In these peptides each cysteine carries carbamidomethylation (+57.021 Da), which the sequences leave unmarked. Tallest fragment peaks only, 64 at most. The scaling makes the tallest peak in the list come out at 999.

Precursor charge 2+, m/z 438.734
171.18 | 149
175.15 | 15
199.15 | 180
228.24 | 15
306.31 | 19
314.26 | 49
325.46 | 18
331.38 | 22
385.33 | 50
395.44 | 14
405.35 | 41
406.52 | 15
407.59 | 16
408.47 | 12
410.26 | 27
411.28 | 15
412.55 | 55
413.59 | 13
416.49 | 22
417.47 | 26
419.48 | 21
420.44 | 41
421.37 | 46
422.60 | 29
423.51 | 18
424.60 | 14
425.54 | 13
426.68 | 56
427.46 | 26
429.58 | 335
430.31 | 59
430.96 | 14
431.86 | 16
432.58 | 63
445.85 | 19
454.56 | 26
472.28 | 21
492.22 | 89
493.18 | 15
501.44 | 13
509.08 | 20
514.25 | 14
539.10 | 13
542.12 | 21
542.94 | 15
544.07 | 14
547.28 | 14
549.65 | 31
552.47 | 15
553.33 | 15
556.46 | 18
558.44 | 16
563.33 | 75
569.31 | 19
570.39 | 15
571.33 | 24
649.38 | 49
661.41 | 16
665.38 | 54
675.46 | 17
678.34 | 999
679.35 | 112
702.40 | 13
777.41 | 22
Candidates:
  VVDASVMR: 99%
Modified residues: none | Theoretical neutral mass: 875.4535 Da | Matched intensity: 65% | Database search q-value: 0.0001
Labelled peaks: y6 (678.34) | prec-H2O++ (429.58) | b2 (199.15) | a2 (171.18) | y6 isotope (679.35) | y4 (492.22) | y5 (563.33) | b4 (385.33) | b3 (314.26) | y3 (405.35) | b6 (571.33) | y7 (777.41) | b5 (472.28) | y3 isotope (406.52) | y4 isotope (493.18)

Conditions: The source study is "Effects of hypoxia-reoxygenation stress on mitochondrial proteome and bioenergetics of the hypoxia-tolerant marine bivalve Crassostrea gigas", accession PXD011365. In terms of species, the sample is from Magallana gigas. The sample: material: gill mitochondria; extract: phosphoprotein-enriched mitochondrial proteins. The enzyme used for digestion was trypsin. Fragment m/z values are accurate only to about 0.5.